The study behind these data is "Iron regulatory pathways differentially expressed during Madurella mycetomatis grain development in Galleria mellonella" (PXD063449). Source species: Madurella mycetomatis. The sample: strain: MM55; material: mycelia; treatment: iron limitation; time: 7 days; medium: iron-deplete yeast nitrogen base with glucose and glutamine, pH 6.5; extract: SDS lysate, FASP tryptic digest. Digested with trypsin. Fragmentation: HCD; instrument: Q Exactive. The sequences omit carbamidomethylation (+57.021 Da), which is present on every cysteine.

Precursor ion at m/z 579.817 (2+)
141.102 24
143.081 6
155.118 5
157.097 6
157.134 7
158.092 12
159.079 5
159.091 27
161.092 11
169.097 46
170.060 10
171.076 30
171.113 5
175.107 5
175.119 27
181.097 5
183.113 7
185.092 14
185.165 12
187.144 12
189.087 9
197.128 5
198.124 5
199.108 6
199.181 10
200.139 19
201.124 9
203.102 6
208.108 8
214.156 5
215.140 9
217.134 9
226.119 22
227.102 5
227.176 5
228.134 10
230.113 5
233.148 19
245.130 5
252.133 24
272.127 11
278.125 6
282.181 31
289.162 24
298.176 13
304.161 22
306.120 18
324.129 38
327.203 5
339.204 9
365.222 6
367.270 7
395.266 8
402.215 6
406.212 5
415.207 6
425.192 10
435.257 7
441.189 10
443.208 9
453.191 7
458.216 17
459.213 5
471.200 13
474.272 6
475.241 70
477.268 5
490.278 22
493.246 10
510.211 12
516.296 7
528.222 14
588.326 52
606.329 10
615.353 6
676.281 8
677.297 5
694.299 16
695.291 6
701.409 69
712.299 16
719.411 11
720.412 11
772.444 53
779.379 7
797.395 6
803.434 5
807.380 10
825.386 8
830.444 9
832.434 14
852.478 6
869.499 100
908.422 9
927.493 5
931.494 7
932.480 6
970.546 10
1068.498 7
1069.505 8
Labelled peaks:
- y8, 869.499
- y4, 475.241
- y6, 701.409
- y7, 772.444
- y5, 588.326
- PAL internal, 282.181
- b2-H2O, 171.076
- y1, 175.119
- Imm-W, 159.091
- y3, 289.162
- y1-NH3, 158.092
- b3-H2O, 272.127
- a2, 161.092
- y9, 970.546
- b2, 189.087
- PALL internal, 395.266
- y8²⁺, 435.257
- y9-NH3²⁺, 477.268
- b9, 927.493
Best candidate: TSTPALLWGGR 99%
Monoisotopic mass: 1157.6193 Da
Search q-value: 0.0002
Cleavage: one end was not made by the enzyme
Order taken from the database: T1-S2